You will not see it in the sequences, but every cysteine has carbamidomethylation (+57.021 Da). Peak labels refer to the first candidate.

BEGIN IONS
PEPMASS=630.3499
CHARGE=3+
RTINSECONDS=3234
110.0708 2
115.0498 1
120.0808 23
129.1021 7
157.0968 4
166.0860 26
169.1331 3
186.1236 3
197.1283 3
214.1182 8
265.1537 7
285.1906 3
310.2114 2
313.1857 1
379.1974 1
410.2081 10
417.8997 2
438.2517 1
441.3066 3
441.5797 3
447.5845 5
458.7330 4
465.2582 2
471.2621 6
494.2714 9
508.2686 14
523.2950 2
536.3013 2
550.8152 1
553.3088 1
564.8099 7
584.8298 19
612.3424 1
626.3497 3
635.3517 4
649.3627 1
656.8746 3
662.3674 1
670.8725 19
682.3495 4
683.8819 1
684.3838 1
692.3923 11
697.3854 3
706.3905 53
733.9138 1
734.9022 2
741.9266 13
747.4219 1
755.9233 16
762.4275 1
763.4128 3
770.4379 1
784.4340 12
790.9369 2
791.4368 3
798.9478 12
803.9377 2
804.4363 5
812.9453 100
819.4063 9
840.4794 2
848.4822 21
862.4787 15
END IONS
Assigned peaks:
  166.0860 y1
  265.1537 y2
  379.1974 y4
  682.3495 y15(2+)
  584.8298 b11(2+)
  635.3517 b12(2+)
  670.8725 b13(2+)
  706.3905 b14(2+)
  755.9233 b15(2+)
  784.4340 b16(2+)
  812.9453 b17(2+)
  862.4787 b18(2+)
  626.3497 b12-H2O(2+)
  697.3854 b14-H2O(2+)
  803.9377 b17-H2O(2+)
  804.4363 b17-NH3(2+)
  115.0498 internal-GG
  129.1021 internal-GV-CO
  157.0968 internal-GV
  214.1182 internal-GGV
  313.1857 internal-VGGV
  120.0808 immonium F
Rank 1: RLQKRGTGGVDTAAVGGVF
Confidence: 99%
Other candidates: none in contention
Modified residues: none
Elemental formula: C81H137N27O25
Calculated mass: 1888.0279 Da
Error: -0.0 ppm
Explained intensity: 65%
Bonds covered: 9 of 18
Species: Homo sapiens
Order taken from the database: R1-K4, R5-D11

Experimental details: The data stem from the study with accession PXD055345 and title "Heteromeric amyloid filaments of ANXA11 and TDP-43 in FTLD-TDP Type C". organism=Homo sapiens. Sample conditions: material: prefrontal cortex, sarkosyl-insoluble filament extract; clinical group: FTLD-TDP type C; extract: sarkosyl-insoluble, chymotrypsin digest; fraction: 1. Digestion enzyme: chymotrypsin. Which instrument and fragmentation? Q Exactive Plus and HCD.